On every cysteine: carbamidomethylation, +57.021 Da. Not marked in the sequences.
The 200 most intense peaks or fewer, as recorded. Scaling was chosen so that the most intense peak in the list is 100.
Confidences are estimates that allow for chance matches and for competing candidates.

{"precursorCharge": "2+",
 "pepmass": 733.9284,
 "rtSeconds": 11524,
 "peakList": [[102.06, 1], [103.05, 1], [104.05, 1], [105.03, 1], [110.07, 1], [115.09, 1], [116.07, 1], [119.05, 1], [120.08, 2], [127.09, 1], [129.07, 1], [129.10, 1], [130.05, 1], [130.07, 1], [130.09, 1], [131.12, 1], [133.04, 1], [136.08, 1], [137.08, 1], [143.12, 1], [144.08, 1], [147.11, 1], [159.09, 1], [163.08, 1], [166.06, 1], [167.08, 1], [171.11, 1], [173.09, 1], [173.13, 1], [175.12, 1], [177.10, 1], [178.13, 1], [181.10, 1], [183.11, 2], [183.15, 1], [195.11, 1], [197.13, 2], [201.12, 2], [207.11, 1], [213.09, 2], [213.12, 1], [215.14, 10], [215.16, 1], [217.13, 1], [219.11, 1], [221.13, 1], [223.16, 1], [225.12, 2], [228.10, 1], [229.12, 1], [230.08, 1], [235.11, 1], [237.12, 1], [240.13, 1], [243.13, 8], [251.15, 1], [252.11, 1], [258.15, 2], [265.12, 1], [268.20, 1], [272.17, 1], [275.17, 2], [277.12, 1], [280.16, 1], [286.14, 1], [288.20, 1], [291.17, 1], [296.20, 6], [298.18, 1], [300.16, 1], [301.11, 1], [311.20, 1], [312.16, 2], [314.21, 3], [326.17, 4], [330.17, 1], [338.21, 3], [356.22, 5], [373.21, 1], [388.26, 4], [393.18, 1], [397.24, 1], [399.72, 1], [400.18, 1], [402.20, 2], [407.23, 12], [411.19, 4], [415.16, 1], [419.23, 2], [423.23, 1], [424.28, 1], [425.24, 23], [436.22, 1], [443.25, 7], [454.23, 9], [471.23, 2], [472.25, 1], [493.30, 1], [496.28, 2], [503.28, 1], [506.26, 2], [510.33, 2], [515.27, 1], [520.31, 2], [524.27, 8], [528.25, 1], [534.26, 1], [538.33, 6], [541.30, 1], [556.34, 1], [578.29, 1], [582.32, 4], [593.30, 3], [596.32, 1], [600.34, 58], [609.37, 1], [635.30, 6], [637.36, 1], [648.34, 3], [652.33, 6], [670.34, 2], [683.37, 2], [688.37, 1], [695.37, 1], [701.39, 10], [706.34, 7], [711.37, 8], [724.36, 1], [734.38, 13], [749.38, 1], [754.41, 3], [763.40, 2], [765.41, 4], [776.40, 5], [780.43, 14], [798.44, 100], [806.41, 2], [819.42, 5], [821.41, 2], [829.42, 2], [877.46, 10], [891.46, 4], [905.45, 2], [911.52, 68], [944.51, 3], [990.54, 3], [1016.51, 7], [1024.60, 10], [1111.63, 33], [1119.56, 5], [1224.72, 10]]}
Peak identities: a_1 = 102.06; y_1-H2O = 129.10; y_1-NH3 = 130.09; y_1 = 147.11; int LS-CO = 173.13; int LS-H2O = 183.11; int LS = 201.12; int PD = 213.09; a_2 = 215.14; b_2-H2O = 225.12; int DI = 229.12; b_2 = 243.13; y_2-NH3 = 258.15; y_2 = 275.17; int ILS-H2O = 296.20; int ILS = 314.21; int PDI = 326.17; b_3-H2O = 338.21; b_3 = 356.22; y_3 = 388.26; y_7 2+ = 399.72; int PTPD = 411.19; b_4-H2O = 425.24; b_4 = 443.25; int PDIQ = 454.23; y_4 = 503.28; int PTPDI = 524.27; b_5-H2O = 538.33; b_5 = 556.34; y_5-H2O = 582.32; y_5 = 600.34; int PTPDIQ = 652.33; y_6-H2O = 683.37; y_6 = 701.39; y_7-H2O = 780.43; y_7 = 798.44; y_8 = 911.52; y_9 = 1024.60; y_10 = 1111.63; y_11 = 1224.72
ID: EILSILPTPDIQK
Estimated confidence: firm, 99%
Molecular formula: C67H115N15O21
Intensity explained: 71%
From protein: Putative activating signal cointegrator 1 complex subunit 3 family 1 ASCC3L1 (BN1205_063760, A0A125YK31)

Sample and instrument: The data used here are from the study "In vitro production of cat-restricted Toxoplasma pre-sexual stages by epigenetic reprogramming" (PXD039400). The study's record names Homo sapiens and Toxoplasma gondii RH. Sample conditions: strain: RH AP2XII-1 mAID / AP2XI-2 mAID; material: infected human foreskin fibroblast cells; genotype: AP2XII-1 and AP2XI-2 conditional double knockdown (auxin-inducible degron); treatment: indole-3-acetic acid (AP2 depletion); time: 48 h; medium: DMEM with 10% fetal bovine serum. The proteins were cleaved with trypsin. MS used: Q Exactive HF.